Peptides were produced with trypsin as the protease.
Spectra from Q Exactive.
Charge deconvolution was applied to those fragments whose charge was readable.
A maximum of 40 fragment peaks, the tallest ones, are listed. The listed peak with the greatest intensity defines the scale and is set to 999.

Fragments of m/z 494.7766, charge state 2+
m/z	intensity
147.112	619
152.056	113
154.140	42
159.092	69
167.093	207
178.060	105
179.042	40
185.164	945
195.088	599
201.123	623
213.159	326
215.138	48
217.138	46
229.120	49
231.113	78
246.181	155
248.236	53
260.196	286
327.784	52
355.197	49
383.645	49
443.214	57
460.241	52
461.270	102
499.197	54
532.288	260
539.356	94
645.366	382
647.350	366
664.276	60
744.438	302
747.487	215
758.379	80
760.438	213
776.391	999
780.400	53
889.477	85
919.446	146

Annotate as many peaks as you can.
- y_1, 147.112
- y_2, 260.196
- y_4, 461.270
- y_5, 647.350
- y_6, 776.391
- y_7, 889.477
- b_2, 213.159
- y_6-18, 758.379
- a_2, 185.164
- imm W, 159.092

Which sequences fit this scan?
VLEWSNLK
Probability correct: 0.99

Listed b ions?
b2.

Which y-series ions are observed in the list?
y1, y2, y4, y5, y6 and y7.

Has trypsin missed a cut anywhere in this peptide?
None were missed.